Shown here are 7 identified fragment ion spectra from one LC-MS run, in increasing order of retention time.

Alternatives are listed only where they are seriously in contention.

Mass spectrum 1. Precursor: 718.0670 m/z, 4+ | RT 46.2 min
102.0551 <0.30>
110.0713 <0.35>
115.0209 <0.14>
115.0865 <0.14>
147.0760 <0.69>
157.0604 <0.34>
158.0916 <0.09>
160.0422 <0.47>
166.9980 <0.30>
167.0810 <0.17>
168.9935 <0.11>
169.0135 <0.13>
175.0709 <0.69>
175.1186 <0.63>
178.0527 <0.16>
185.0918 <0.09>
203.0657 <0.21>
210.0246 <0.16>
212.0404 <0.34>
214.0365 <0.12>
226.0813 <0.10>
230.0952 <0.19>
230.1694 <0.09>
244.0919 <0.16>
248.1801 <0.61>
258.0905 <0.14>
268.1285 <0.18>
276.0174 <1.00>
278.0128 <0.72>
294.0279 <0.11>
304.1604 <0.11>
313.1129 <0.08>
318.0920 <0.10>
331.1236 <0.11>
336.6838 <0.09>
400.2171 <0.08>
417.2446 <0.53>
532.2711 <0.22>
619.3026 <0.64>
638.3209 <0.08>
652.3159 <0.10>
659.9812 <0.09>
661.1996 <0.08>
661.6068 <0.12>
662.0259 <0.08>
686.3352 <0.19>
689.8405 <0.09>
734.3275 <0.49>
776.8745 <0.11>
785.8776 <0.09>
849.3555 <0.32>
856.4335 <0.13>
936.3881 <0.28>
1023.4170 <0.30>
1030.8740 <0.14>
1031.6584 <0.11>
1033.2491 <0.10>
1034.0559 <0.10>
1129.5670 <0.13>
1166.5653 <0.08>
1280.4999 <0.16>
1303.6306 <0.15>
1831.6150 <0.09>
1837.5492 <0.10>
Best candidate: (+229.16)-SSSSVTTSEAHPSTPC(+57.02)SSDDSDLER selected as M+1
Conf.: 90%
Calculated mass: 2867.2566 Da; Explained intensity: 35%; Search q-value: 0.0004; Protein match: Vasodilator-stimulated phosphoprotein (Vasp, P70460)
Labelled peaks:
102.0551 imm E
110.0713 imm H
158.0916 y1-NH3
175.1186 y1
230.1694 intact tag
304.1604 y2
318.0920 internal SDD
400.2171 y3-NH3
417.2446 y3
532.2711 y4
619.3026 y5
652.3159 b11^2
734.3275 y6
785.8776 b14-H2O^2
849.3555 y7
936.3881 y8
1023.4170 y9
1166.5653 b10
1280.4999 y11
1303.6306 b11

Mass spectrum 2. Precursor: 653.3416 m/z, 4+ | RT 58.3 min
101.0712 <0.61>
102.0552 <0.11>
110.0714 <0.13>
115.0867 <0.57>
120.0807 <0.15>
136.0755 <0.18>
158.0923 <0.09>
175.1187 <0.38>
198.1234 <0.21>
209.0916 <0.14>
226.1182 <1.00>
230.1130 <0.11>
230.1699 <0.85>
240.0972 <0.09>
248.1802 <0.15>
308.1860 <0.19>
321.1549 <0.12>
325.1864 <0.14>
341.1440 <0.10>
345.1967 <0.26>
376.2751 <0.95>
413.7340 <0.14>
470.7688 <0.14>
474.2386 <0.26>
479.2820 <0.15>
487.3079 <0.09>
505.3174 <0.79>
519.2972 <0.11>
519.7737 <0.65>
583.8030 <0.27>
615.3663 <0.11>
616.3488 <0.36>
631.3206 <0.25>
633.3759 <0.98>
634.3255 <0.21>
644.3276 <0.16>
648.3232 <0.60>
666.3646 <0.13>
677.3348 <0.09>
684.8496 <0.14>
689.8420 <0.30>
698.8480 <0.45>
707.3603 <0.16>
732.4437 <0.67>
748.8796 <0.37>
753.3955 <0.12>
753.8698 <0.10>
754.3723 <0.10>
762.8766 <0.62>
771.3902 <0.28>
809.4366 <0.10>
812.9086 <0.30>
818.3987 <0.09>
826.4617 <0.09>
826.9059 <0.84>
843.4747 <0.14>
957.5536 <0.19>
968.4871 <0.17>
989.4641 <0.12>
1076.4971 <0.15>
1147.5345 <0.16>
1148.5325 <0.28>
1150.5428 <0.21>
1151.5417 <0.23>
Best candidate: (+229.16)-DEPVRPDQETQQPQVQEK(+229.16) selected as M+1
Conf.: 95%
Calculated mass: 2608.3499 Da; Explained intensity: 69%; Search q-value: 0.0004
Labelled peaks:
101.0712 imm Q
102.0552 imm E
198.1234 internal QP-CO
226.1182 internal QP
230.1130 internal TQ
230.1699 intact tag
308.1860 y3-H2O^2
325.1864 internal PQV
341.1440 internal PDQ
345.1967 b1
376.2751 y1
413.7340 b5^2
470.7688 y6-NH3^2
474.2386 b2
479.2820 y6^2
487.3079 y2-H2O
505.3174 y2
519.7737 b7^2
583.8030 b8^2
615.3663 y3-H2O
616.3488 y3-NH3
633.3759 y3
648.3232 b9^2
689.8420 b10-H2O^2
698.8480 b10^2
732.4437 y4
753.8698 b11-H2O^2
754.3723 b11-H2O^2 isotope
762.8766 b11^2
809.4366 b5-NH3
818.3987 b12-NH3^2
826.4617 b5
826.9059 b12^2
843.4747 y5-NH3
957.5536 y6

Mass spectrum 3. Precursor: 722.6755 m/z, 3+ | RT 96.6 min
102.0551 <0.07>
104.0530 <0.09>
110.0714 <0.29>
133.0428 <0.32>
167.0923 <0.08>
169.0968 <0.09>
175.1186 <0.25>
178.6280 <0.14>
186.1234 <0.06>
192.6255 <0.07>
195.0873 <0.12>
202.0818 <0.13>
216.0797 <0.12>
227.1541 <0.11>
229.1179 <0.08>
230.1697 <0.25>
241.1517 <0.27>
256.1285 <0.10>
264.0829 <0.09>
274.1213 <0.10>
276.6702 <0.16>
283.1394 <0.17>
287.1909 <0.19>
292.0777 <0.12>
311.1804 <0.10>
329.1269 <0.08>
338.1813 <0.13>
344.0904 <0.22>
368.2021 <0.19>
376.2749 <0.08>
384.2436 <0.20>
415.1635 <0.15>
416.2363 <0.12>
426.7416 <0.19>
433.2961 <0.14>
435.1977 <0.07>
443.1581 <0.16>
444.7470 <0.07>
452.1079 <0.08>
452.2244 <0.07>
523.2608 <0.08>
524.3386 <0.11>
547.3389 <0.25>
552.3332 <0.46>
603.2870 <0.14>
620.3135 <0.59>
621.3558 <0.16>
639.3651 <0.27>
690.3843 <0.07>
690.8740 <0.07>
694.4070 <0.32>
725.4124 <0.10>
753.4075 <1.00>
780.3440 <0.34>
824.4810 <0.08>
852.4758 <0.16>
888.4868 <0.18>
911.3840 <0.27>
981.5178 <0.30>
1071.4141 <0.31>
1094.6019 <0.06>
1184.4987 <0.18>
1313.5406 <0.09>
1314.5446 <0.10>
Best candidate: (+229.16)-GPPASNVELC(+57.02)MC(+57.02)PANYR selected as M+1
Conf.: 99%
Calculated mass: 2164.0067 Da; Explained intensity: 67%; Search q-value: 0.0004
Labelled peaks:
102.0551 imm E
104.0530 imm M
133.0428 imm C(cam)
169.0968 internal PA
175.1186 y1
202.0818 internal SN
229.1179 internal VE
230.1697 intact tag
256.1285 internal PAS
264.0829 internal C(+57.02)M-CO
274.1213 internal LC(+57.02)
283.1394 internal PAN
287.1909 b1
292.0777 internal C(+57.02)M
329.1269 internal C(+57.02)PA
338.1813 y2
384.2436 b2
435.1977 y3-NH3
452.1079 internal C(+57.02)MC(+57.02)
452.2244 y3
523.2608 y4
524.3386 a4
552.3332 b4
603.2870 y5-NH3
620.3135 y5
621.3558 b5-H2O
639.3651 b5
725.4124 a6
753.4075 b6
780.3440 y6
824.4810 a7
852.4758 b7
911.3840 y7
981.5178 b8
1071.4141 y8
1094.6019 b9
1184.4987 y9
1313.5406 y10
1314.5446 y10 isotope

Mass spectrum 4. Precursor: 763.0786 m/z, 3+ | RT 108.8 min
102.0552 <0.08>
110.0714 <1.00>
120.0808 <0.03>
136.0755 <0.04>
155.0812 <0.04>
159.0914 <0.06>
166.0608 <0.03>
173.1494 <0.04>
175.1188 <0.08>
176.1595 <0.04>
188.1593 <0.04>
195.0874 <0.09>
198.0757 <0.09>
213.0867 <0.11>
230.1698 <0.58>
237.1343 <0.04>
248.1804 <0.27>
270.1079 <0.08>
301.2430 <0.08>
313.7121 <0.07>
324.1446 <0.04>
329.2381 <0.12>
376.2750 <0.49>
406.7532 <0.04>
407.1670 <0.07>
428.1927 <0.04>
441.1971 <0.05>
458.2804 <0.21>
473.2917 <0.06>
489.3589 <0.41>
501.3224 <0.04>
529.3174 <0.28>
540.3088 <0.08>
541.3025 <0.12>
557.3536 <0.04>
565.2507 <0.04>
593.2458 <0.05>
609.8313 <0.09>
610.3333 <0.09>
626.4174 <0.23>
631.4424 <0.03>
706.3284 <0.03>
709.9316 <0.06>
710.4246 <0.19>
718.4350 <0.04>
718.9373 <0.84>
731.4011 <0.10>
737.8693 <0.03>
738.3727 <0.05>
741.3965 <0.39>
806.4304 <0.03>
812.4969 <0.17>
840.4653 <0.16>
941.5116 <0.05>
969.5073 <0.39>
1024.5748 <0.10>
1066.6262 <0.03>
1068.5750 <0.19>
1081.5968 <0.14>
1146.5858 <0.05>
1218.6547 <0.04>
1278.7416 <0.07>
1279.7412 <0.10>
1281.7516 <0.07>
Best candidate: (+229.16)-VEAPDVEVHGPDWHLK(+229.16) selected as M+1
Conf.: 99%
Calculated mass: 2285.2210 Da; Explained intensity: 70%; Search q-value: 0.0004; Protein match: AHNAK nucleoprotein (Ahnak, E9Q616)
Labelled peaks:
102.0552 imm E
110.0714 imm H
155.0812 internal GP
159.0914 imm W
195.0874 internal HG
213.0867 internal PD
230.1698 intact tag
237.1343 internal VH
270.1079 internal GPD
301.2430 a1
313.7121 y3^2
324.1446 internal WH
329.2381 b1
376.2750 y1
406.7532 y4^2
407.1670 internal HGPD
441.1971 internal PDVE
458.2804 b2
489.3589 y2
501.3224 a3
529.3174 b3
541.3025 y7^2
609.8313 y8^2
610.3333 y8^2 isotope
626.4174 y3
737.8693 b12^2
738.3727 b12^2 isotope
741.3965 b5
812.4969 y4
840.4653 b6
941.5116 a7
969.5073 b7
1024.5748 y6
1068.5750 b8
1081.5968 y7
1218.6547 y8

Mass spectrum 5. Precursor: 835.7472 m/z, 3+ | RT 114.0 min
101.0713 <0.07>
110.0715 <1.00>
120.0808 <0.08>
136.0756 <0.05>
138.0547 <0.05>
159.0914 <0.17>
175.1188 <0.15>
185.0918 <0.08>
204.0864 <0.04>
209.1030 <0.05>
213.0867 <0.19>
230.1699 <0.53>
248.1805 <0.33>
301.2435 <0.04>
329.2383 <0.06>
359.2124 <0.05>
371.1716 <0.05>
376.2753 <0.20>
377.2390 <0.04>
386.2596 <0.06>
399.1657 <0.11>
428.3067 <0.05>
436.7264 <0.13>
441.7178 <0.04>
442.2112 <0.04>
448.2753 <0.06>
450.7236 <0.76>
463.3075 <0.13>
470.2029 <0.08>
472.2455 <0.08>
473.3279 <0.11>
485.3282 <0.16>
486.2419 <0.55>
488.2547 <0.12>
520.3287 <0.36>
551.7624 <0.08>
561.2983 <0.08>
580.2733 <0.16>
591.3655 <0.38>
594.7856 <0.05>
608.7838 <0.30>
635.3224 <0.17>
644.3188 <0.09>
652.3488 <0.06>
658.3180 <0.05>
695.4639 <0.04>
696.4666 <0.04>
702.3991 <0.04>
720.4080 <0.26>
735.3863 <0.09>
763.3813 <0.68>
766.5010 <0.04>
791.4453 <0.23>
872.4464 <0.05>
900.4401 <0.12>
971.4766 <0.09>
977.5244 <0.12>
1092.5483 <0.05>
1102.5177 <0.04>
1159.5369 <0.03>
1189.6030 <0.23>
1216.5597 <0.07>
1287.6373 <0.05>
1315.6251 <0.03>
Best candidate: (+229.16)-EEFQHAMGGVPDWAEAGSK(+229.16) selected as M+1
Conf.: 99%
Calculated mass: 2503.2208 Da; Explained intensity: 81%; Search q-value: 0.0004; Protein match: U3 small nucleolar RNA-associated protein 18 homolog (Utp18, Q5SSI6)
Labelled peaks:
101.0713 imm Q
110.0715 imm H
120.0808 imm F
159.0914 imm W
185.0918 internal PD-CO
209.1030 internal HA
213.0867 internal PD
230.1699 intact tag
359.2124 b1
376.2753 y1
399.1657 internal PDW
441.7178 b5-H2O^2
442.2112 b5-NH3^2
450.7236 b5^2
463.3075 y2
470.2029 internal PDWA
486.2419 b6^2
488.2547 b2
520.3287 y3
551.7624 b7^2
580.2733 b8^2
591.3655 y4
608.7838 b9^2
635.3224 b3
658.3180 b10^2
702.3991 y5-H2O
720.4080 y5
735.3863 a4
763.3813 b4
791.4453 y6
872.4464 a5
900.4401 b5
971.4766 b6
977.5244 y7
1092.5483 y8
1102.5177 b7
1159.5369 b8
1189.6030 y9
1216.5597 b9
1287.6373 a10
1315.6251 b10

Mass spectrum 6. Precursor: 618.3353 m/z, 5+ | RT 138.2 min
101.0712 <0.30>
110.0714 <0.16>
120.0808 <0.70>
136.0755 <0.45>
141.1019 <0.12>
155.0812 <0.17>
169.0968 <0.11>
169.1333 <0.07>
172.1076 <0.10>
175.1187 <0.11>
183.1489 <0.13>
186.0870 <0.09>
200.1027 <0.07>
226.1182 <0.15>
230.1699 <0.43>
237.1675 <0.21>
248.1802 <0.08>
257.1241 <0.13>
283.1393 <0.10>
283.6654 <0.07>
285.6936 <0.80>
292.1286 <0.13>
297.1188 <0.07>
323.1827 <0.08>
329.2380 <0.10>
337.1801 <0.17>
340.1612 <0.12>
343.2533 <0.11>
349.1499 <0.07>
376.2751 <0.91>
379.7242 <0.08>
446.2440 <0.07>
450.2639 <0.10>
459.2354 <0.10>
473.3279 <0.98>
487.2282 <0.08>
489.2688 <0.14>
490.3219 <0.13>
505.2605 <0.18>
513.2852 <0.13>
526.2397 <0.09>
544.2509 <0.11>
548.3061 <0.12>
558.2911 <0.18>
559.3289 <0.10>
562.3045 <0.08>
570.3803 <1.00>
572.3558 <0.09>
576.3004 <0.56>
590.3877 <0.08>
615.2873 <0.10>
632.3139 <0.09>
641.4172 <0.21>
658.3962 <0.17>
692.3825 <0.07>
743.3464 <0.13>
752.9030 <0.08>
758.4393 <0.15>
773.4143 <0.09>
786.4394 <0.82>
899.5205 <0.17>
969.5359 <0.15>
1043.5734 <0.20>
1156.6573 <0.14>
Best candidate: (+229.16)-VC(+57.02)SPIISGLYQGAGAPGAGGFGAQAPPK(+229.16) selected as M+1
Conf.: 90%
Calculated mass: 3085.6425 Da; Explained intensity: 76%; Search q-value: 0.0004
Labelled peaks:
101.0712 imm Q
120.0808 imm F
136.0755 imm Y
141.1019 internal AP-CO
155.0812 internal PG
169.0968 internal AP
172.1076 internal AQ-CO
186.0870 internal QG
200.1027 internal AQ
226.1182 internal GAP
230.1699 intact tag
237.1675 y2^2
257.1241 internal QGA
283.1393 internal GAPG
285.6936 y3^2
292.1286 internal YQ
329.2380 b1
340.1612 internal PGAGG
349.1499 internal YQG
376.2751 y1
473.3279 y2
487.2282 internal PGAGGF
489.2688 b2
548.3061 a3
558.2911 b3-H2O
570.3803 y3
576.3004 b3
641.4172 y4
692.3825 y13^2
758.4393 a5
786.4394 b5
899.5205 b6
1043.5734 b8
1156.6573 b9

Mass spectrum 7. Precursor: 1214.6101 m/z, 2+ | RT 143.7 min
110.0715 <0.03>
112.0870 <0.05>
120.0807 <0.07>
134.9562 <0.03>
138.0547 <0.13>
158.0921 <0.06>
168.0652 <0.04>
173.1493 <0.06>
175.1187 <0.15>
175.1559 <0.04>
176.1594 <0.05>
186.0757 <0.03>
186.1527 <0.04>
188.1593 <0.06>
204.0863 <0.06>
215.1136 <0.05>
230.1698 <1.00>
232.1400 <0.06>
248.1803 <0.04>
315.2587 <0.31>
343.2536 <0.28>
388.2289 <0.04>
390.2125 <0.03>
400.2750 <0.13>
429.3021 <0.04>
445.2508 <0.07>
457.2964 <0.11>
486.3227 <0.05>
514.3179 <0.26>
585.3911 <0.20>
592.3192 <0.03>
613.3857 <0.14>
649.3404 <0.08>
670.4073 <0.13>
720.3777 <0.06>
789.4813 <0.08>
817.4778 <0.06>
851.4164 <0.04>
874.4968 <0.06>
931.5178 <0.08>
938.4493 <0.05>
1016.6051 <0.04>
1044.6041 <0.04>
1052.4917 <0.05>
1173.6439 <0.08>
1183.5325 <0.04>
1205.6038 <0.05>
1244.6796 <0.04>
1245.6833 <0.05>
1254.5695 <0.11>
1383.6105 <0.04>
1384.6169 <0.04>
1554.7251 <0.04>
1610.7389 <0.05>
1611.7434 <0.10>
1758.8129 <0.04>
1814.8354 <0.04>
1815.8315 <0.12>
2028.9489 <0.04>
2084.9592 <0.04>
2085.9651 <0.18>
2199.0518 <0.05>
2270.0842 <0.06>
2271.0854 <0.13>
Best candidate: (+229.16)-IGGGVGFGGLEAMNSMAGFGGVGR selected as M+1
Conf.: 99%
Calculated mass: 2426.2038 Da; Explained intensity: 83%; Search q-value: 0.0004; Protein match: Myelin expression factor 2 (Myef2, Q8C854)
Labelled peaks:
112.0870 imm R-NH3
120.0807 imm F
158.0921 y1-NH3
175.1187 y1
215.1136 y2-NH3
230.1698 intact tag
232.1400 y2
315.2587 a1
343.2536 b1
388.2289 y4
400.2750 b2
429.3021 a3
445.2508 y5
457.2964 b3
486.3227 a4
514.3179 b4
585.3911 a5
592.3192 y6
613.3857 b5
649.3404 y7
670.4073 b6
720.3777 y8
789.4813 a7
817.4778 b7
851.4164 y9
874.4968 b8
931.5178 b9
938.4493 y10
1016.6051 a10
1044.6041 b10
1052.4917 y11
1173.6439 b11
1183.5325 y12
1205.6038 parent-NH3^2
1244.6796 b12
1245.6833 b12 isotope
1254.5695 y13
1383.6105 y14
1384.6169 y14 isotope
1610.7389 y17
1611.7434 y17 isotope
1814.8354 y19
1815.8315 y19 isotope
2084.9592 y23
2085.9651 y23 isotope

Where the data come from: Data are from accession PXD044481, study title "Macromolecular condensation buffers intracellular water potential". Organism(s): Mus musculus. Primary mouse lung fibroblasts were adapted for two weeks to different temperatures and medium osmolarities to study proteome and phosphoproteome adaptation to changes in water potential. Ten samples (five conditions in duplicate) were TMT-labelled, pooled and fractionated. Experimental condition: material: primary lung fibroblasts; tmt channels: control, hypoosmotic, hyperosmotic, low temperature, high temperature (duplicates) mixed in one run. Digestion of the proteins employed trypsin. Acquisition details: instrument Q Exactive, fragmentation HCD.